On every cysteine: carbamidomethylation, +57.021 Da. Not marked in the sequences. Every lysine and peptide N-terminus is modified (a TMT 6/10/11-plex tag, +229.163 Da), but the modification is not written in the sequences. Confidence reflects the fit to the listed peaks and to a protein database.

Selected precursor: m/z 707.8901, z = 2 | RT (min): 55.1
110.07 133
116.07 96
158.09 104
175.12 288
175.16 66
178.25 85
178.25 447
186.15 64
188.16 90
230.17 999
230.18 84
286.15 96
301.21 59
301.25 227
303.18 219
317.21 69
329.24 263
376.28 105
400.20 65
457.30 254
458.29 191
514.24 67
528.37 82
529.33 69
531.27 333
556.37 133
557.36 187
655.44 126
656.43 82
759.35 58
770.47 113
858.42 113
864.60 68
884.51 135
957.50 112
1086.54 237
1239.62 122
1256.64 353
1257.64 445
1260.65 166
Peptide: VQ[Deamidated]VVNNNNGAR (confidence 0.99)
Modified residues: deamidation on Q2
Precursor mass error: +9.1 ppm
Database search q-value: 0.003
From protein: Aspartate 1-decarboxylase (panD, B8FZE1)
Residues: 44-54
Neutral mass: 1413.766 Da
Stretches of unproven order: G9-A10
Fragment ions: y1 = 175.12 | y3 = 303.18 | y5 = 531.27 | y7 = 759.35 | y8 = 858.42 | y9 = 957.50 | y10 = 1086.54 | b1 = 329.24 | b2 = 458.29 | b3 = 557.36 | b4 = 656.43 | b5 = 770.47 | b6 = 884.51 | y1-NH3 = 158.09 | y3-NH3 = 286.15 | y4-NH3 = 400.20 | y5-NH3 = 514.24 | a1 = 301.25 | tag ion = 230.17

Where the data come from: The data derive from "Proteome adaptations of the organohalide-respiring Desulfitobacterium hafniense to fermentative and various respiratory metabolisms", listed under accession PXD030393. The sample was obtained from Desulfitobacterium hafniense DCB-2. Cell pellets sonicated, SDS-solubilised, FASP digestion with Lys-C/trypsin, TMT10plex labelling, pooled, OFF-Gel fractionation into 12 fractions; nano RP C18 LC on Orbitrap Fusion Lumos, top-speed DDA with HCD. Conditions of this sample: strain: DCB-2; material: cells; extract: OFF-Gel peptide fraction; fraction: 07. The digesting enzyme was trypsin. Acquired on Orbitrap Fusion Lumos with HCD.